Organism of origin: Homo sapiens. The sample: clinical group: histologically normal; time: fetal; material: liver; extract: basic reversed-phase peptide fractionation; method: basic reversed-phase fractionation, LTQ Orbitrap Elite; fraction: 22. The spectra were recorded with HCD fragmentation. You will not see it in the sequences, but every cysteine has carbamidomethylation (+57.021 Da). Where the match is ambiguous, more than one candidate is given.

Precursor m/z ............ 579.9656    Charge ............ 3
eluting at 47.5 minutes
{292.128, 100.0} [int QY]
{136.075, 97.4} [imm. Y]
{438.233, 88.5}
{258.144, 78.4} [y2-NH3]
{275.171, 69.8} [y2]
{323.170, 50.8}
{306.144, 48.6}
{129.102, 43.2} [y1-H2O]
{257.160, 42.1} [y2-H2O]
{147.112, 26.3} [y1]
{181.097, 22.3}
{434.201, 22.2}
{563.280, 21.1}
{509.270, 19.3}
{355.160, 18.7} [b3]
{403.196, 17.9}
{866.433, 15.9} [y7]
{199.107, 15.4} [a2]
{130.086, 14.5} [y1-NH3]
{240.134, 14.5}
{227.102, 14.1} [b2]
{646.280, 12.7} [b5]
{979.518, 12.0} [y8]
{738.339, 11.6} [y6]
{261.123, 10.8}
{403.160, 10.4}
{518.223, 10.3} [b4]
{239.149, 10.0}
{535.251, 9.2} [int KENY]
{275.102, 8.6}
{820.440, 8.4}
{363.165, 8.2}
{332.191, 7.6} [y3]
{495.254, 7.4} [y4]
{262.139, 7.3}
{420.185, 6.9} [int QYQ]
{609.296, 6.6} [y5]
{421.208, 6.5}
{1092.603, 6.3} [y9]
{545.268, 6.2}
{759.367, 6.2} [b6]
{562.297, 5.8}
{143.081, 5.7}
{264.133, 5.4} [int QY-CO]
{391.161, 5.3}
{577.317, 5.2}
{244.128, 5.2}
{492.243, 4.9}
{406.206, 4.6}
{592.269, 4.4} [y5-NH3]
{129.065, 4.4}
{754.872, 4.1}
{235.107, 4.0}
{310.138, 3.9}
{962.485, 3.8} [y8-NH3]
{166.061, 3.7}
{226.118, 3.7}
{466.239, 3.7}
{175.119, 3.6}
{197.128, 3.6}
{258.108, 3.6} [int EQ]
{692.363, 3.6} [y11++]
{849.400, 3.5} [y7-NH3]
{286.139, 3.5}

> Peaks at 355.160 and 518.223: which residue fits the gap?
The gap amounts to 163.063; the matching residue is tyrosine (Y) at residue mass 163.063.

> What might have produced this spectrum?
PEQYQILKENYGQK (high, 99%)

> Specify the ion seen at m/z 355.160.
The identity of the m/z 355.160 peak is b3: the first 3 residues (PEQ), charge 1+.

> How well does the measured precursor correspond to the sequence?
The theoretical value, m/z 579.9651, yields a relative error of +0.9 ppm.

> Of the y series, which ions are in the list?
y1, y2, y3, y4, y5, y6, y7, y8, y9 and y11.